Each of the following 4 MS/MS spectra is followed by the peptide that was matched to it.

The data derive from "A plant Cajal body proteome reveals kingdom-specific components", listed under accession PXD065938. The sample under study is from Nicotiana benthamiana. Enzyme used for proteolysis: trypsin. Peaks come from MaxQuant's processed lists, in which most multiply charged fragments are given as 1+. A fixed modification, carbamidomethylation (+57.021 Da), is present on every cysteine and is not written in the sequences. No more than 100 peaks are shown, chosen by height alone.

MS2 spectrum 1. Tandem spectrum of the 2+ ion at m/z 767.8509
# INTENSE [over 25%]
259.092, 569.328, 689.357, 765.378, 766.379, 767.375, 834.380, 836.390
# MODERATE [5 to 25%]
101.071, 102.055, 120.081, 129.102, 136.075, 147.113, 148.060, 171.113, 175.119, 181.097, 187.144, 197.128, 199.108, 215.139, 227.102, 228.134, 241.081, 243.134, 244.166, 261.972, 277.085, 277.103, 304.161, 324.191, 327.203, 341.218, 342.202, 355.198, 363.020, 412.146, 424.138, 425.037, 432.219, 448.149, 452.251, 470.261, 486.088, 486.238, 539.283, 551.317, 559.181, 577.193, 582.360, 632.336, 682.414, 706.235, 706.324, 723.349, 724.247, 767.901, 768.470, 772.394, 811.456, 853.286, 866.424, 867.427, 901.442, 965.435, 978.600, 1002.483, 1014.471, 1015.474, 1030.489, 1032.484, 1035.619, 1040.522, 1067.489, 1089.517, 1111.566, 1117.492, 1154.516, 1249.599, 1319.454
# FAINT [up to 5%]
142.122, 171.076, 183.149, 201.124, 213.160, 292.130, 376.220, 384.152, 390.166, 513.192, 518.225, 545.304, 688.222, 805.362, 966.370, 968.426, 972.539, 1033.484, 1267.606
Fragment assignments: 101.071 immonium Q, 102.055 a1, 148.060 y1, 215.139 a2, 243.134 b2, 259.092 y2-H2O, 277.103 y2, 324.191 b3-H2O, 327.203 int(VQV), 341.218 int(IVQ), 342.202 b3, 424.138 y3, 452.251 b4-H2O, 470.261 b4, 551.317 b5-H2O, 569.328 b5, 682.414 b6, 706.235 y7-H2O, 724.247 y7, 811.456 b7, 853.286 y8, 966.370 y9, 1040.522 b10, 1111.566 b11
Potential peptides:
  EIVQVIEGGDAM(+15.99)EE (99%)

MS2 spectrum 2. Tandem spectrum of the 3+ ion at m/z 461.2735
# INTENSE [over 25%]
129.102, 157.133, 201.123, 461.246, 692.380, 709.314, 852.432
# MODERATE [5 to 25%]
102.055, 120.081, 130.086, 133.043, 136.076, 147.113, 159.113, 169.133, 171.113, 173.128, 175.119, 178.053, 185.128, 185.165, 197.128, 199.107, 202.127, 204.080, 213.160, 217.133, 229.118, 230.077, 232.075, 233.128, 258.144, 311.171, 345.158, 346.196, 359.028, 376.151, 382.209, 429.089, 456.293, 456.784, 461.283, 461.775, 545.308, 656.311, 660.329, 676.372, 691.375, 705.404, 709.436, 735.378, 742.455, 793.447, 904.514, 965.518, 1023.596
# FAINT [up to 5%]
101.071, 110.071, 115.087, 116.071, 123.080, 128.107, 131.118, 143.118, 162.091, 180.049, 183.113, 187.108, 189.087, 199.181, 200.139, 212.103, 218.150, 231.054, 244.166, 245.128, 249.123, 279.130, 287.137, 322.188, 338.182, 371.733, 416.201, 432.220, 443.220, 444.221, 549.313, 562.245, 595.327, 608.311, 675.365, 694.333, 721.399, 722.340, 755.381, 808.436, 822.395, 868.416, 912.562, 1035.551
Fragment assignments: 101.071 immonium Q, 129.102 y1-H2O, 130.086 y1-NH3, 147.113 y1, 159.113 y3²⁺, 199.181 a2, 201.123 y2-NH3, 202.127 y2-NH3 13C, 218.150 y2, 371.733 y7²⁺, 456.784 y9²⁺, 742.455 y7, 912.562 y9, 1023.596 y10-NH3
Potential peptides:
  LLDQVAPVQTVAK (90%)

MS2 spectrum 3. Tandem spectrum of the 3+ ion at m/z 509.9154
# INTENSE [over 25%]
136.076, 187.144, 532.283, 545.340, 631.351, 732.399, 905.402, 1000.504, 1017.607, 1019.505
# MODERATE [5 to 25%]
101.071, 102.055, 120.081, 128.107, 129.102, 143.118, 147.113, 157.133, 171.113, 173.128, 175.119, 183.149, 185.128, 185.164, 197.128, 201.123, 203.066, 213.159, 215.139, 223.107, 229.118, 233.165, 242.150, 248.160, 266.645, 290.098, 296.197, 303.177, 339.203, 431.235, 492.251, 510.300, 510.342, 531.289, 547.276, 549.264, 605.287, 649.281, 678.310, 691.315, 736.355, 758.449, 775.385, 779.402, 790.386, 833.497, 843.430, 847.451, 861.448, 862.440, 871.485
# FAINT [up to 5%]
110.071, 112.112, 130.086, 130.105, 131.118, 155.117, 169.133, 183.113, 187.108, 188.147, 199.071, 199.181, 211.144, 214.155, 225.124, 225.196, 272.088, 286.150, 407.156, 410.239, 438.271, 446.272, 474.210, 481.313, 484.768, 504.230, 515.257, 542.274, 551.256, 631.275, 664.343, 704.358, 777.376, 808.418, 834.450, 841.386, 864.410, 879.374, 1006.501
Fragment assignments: 101.071 immonium Q, 102.055 immonium E, 136.076 immonium Y, 175.119 y1, 187.144 a2, 188.147 a2 13C, 197.128 b2-H2O, 215.139 b2, 266.645 y4²⁺, 272.088 int(SDS-H2O), 286.150 y2-NH3, 290.098 int(SDS), 303.177 y2, 431.235 y3, 504.230 b5, 515.257 y4-NH3, 532.283 y4, 631.351 y5, 649.281 b6-H2O, 732.399 y6, 843.430 y7-H2O, 861.448 y7, 879.374 b8-H2O, 1006.501 y8-H2O
Potential peptides:
  TISDSYETVTQQR (99%)

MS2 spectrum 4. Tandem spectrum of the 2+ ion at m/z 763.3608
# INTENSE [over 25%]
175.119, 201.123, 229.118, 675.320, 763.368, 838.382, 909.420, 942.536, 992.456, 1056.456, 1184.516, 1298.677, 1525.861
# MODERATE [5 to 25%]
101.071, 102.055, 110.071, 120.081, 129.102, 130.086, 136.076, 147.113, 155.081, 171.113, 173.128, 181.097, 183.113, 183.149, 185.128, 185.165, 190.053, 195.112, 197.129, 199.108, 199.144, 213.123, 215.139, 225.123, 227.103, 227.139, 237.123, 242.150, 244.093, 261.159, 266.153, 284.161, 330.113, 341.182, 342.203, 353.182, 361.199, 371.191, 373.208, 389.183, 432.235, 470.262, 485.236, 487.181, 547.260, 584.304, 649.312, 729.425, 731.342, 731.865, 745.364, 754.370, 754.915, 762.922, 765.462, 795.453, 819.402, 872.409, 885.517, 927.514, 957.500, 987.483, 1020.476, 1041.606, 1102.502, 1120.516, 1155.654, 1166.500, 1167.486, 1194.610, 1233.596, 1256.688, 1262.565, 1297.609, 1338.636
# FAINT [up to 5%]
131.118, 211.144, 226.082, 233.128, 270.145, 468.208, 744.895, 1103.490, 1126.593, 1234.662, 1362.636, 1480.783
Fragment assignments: 101.071 immonium Q, 102.055 immonium E, 136.076 immonium Y, 175.119 y1, 201.123 a2, 229.118 b2, 342.203 b3, 353.182 int(ELQ-H2O), 361.199 y2, 371.191 int(ELQ), 389.183 int(LQM(+15.99)), 432.235 y3, 470.262 b4, 547.260 y4, 675.320 y5, 838.382 y6, 909.420 y7, 992.456 y8-CH4SO, 1056.456 y8, 1120.516 y9-CH4SO, 1166.500 y9-H2O, 1167.486 y9-NH3, 1184.516 y9, 1233.596 y10-CH4SO, 1297.609 y10, 1362.636 y11-CH4SO
Potential peptides:
  VELQM(+15.99)AYQDAWR (99%)